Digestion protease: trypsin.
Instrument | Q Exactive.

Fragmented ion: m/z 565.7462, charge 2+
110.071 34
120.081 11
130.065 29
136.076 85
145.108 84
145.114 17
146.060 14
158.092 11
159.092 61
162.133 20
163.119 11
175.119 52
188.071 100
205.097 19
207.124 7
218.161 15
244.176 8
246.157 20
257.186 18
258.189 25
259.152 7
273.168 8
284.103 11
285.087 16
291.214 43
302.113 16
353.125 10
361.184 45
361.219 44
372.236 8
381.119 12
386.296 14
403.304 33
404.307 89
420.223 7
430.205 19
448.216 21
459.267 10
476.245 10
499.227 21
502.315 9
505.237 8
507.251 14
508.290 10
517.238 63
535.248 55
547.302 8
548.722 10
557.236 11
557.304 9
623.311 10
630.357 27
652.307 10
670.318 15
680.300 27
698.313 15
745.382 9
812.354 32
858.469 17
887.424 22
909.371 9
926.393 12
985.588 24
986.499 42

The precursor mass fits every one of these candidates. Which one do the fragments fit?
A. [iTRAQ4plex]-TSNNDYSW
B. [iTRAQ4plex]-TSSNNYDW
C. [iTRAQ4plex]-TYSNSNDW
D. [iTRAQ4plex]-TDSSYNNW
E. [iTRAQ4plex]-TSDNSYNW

D

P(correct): 99%
Matched peaks:
y1	205.097
b1	246.157
b2	361.184
b3	448.216
b4	535.248
b5	698.313
b6	812.354
b7	926.393
y2-NH3	302.113
b3-H2O	430.205
b4-H2O	517.238
b5-H2O	680.300
b7-NH3	909.371
a1	218.161
a3	420.223
a4	507.251
a5	670.318
precursor-NH3++	557.236
imm. Y	136.076
imm. W	159.092
cleaved tag	145.108